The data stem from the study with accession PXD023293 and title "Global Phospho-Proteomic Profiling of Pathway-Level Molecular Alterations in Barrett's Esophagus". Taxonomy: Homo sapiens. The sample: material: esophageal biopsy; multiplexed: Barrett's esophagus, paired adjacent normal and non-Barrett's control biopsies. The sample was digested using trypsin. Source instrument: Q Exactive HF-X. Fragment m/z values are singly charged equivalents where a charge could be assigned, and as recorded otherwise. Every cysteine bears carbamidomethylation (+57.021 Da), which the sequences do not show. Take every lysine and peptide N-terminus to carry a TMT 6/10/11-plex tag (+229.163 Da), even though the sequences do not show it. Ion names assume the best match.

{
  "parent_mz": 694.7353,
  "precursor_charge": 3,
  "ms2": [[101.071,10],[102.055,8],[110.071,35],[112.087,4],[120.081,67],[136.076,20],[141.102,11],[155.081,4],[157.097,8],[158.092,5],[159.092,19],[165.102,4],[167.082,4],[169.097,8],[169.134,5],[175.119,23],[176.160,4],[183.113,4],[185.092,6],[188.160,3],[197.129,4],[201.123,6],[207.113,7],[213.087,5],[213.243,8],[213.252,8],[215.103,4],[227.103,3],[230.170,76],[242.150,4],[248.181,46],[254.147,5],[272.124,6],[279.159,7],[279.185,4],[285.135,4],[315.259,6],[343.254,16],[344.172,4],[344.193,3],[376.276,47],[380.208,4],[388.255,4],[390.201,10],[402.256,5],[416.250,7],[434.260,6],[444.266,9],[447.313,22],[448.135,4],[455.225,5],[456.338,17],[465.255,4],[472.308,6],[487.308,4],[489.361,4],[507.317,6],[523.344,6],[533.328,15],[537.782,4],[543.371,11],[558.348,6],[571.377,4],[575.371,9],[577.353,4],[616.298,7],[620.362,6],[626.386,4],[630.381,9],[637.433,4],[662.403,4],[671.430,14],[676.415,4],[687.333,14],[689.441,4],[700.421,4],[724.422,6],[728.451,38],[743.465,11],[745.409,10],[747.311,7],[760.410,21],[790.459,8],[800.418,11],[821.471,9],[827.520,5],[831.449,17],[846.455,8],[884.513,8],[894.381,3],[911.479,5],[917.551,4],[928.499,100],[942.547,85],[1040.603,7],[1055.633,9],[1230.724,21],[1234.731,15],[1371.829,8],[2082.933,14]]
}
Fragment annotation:
101.07: Q immonium
112.09: R-NH3 immonium
158.09: y1-NH3
159.09: W immonium
175.12: y1
230.17: whole tag
272.12: int(GVD)
315.26: a1
343.25: b1
344.17: y2-NH3
455.23: int(PASAQ)
456.34: b2
543.37: b3
671.43: b4
728.45: b5
760.41: y6
827.52: b6
831.45: y7
911.48: y8-NH3
928.50: y8
942.55: b7
1055.63: b8
1234.73: b10-NH3
Possible sequences: {"ILSQGVDLVPASAQLWR": 0.99}
Mods: only the fixed ones
Formula: C92[13C]4H157N24[15N]O26
Mass error: +0.2 ppm
Protein: Protein mab-21-like 4 (MAB21L4, Q08AI8)
Position in protein: 231-247
Stretches of unproven order: S12-W16